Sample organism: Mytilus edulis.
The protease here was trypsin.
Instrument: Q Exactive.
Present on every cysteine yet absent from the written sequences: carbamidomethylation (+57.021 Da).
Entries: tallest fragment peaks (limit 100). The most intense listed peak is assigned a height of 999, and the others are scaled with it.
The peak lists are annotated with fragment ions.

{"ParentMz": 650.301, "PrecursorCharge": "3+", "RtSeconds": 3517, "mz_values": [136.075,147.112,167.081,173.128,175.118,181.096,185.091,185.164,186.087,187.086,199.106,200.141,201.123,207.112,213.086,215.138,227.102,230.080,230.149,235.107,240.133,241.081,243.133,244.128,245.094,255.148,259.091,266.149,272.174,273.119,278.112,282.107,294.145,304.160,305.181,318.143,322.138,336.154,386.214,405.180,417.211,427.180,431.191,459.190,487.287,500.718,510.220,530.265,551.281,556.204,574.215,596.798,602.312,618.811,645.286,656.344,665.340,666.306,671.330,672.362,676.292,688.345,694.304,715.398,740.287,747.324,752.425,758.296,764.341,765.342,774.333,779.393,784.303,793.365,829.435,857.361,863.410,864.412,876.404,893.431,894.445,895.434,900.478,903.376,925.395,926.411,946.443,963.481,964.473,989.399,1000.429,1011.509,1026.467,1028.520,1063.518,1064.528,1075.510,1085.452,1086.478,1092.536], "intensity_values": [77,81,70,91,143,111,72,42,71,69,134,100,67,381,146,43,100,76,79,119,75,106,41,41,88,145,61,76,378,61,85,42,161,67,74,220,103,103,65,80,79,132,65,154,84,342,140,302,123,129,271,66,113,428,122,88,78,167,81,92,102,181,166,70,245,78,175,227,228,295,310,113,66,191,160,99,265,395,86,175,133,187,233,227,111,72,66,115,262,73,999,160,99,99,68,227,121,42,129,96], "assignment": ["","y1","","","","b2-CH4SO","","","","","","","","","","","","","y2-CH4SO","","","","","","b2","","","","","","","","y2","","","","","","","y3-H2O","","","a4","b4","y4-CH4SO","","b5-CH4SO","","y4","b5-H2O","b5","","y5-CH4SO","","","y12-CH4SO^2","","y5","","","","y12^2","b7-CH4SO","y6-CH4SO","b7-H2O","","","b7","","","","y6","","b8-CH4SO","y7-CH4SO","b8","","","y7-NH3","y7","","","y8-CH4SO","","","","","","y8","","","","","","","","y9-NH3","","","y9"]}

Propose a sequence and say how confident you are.
M(+15.99)PDVDPSVQANLDKEM(+15.99)K, probable, 90%

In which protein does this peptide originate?
G-protein coupled receptors family 1 profile domain-containing protein (MEDL_45719, A0A8S3TW68), residues 377 to 393; the same sequence is also encoded elsewhere (other genes: 1).

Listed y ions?
y1, y2, y4, y5, y6, y7, y8, y9 and y12.

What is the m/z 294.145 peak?
m/z 294.145 is identified as y2, representing the last 2 residues (MK), charge 1+.

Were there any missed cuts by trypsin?
Missed after K14; count 1.